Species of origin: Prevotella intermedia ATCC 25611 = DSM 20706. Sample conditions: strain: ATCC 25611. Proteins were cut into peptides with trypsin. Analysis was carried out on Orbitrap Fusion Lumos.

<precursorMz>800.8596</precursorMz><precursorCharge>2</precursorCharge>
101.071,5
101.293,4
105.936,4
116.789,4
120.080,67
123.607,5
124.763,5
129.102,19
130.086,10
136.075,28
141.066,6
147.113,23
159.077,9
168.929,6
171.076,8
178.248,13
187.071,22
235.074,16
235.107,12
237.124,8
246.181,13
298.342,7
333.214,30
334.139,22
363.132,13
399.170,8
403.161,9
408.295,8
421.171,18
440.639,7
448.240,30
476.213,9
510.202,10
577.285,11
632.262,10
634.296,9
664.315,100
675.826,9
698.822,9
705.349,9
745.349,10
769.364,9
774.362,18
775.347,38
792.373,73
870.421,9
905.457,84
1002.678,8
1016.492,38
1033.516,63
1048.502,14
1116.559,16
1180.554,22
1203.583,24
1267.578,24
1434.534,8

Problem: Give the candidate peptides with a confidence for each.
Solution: GEFSM[Oxidation]QLQSEDSVK
Match probability: 0.99

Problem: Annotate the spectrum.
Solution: y1+ at 147.113, y2+ at 246.181, y3+ at 333.214, y4+ at 448.240, y5+ at 577.285, y6+ at 664.315, y7+ at 792.373, y8+ at 905.457, y9+ at 1033.516, y10+ at 1180.554, y11+ at 1267.578, y11++ at 634.296, b2+ at 187.071, b3+ at 334.139, b4+ at 421.171, y1-H2O+ at 129.102, y1-NH3+ at 130.086, y7-H2O+ at 774.362, y7-NH3+ at 775.347, y9-NH3+ at 1016.492, y10-CH4SO+ at 1116.559, y11-CH4SO+ at 1203.583, y12-H2O++ at 698.822, b4-H2O+ at 403.161, b7-CH4SO+ at 745.349, a2+ at 159.077, int. SM[Oxidation] at 235.074, int. FS at 235.107, int. SM[Oxidation]Q at 363.132, int. FSM[Oxidation]Q at 510.202, immonium Q at 101.071, immonium F at 120.080

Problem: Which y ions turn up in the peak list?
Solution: y1, y2, y3, y4, y5, y6, y7, y8, y9, y10 and y11.

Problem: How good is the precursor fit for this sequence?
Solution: The calculated m/z comes out at 800.8616, for an error of -2.5 ppm.